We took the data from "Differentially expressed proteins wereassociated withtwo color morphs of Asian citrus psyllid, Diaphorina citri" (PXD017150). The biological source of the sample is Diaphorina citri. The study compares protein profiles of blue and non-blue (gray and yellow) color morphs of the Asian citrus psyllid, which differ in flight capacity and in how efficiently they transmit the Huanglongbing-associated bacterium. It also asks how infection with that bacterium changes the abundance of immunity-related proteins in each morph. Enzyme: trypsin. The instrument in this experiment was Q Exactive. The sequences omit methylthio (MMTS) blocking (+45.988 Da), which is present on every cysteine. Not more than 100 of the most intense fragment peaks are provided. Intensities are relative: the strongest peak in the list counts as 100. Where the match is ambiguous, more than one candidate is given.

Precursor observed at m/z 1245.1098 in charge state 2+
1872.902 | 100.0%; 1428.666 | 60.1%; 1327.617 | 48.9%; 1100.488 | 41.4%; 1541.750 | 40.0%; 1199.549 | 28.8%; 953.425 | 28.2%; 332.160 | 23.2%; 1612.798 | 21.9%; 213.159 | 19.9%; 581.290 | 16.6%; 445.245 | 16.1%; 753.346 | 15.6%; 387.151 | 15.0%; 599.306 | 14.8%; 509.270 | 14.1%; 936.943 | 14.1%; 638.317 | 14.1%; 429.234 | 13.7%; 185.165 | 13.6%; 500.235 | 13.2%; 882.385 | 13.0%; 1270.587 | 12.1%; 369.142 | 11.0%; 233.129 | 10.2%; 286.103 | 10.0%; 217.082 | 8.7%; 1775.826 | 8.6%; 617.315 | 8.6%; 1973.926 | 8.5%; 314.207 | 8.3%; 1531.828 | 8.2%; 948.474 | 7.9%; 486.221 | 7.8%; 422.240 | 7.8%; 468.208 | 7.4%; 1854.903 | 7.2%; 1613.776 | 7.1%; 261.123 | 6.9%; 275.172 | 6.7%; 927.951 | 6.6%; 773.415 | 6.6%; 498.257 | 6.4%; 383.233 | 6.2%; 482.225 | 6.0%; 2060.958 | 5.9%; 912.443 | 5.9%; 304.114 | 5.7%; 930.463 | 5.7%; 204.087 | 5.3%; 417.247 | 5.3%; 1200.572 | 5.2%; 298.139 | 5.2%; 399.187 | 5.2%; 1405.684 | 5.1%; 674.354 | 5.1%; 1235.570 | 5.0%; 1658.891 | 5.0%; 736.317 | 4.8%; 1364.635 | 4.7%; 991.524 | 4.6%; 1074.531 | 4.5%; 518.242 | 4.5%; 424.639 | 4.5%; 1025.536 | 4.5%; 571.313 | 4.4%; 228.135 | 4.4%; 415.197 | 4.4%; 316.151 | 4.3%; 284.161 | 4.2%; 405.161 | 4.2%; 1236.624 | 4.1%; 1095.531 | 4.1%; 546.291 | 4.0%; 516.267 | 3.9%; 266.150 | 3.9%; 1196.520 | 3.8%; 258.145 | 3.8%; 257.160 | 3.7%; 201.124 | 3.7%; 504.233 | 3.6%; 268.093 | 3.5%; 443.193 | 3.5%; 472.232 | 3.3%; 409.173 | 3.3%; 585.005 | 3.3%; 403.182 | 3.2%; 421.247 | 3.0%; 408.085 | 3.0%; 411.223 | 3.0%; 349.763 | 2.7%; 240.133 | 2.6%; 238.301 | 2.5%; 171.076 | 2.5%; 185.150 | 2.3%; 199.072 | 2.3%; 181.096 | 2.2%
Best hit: IVTDSTPYALTGAVFAEDESFQK 99%
Mods: none | Molecular formula: C112H169N25O39 | Backbone bonds with an ion: 20 of 22 | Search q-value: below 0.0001 | Protein match: L-glutamate gamma-semialdehyde dehydrogenase (LOC103514504, A0A3Q0J968) | Location: 449-471 | Organism: Diaphorina citri | Neutral mass: 2488.205 Da
Ion assignments: 185.165 = a2, 199.072 = internal TD-H2O, 201.124 = internal VT, 213.159 = b2, 217.082 = internal TD, 228.135 = internal GAV, 233.129 = internal PY-CO, 257.160 = y2-H2O, 258.145 = y2-NH3, 261.123 = internal PY, 275.172 = y2, 286.103 = internal TDS-H2O, 298.139 = internal VTD-H2O, 304.114 = internal TDS, 314.207 = b3, 316.151 = internal VTD, 332.160 = internal PYA, 403.182 = internal VTDS, 405.161 = internal TDST, 411.223 = b4-H2O, 422.240 = y3, 429.234 = b4, 445.245 = internal PYAL, 498.257 = b5-H2O, 509.270 = y4, 516.267 = b5, 546.291 = internal PYALT, 599.306 = b6-H2O, 617.315 = b6, 638.317 = y5, 736.317 = y6-NH3, 753.346 = y6, 882.385 = y7, 927.951 = y17-H2O 2+, 930.463 = b9-H2O, 936.943 = y17 2+, 948.474 = b9, 953.425 = y8, 1100.488 = y9, 1199.549 = y10, 1270.587 = y11, 1327.617 = y12, 1428.666 = y13, 1541.750 = y14, 1612.798 = y15, 1775.826 = y16, 1854.903 = y17-H2O, 1872.902 = y17, 1973.926 = y18, 2060.958 = y19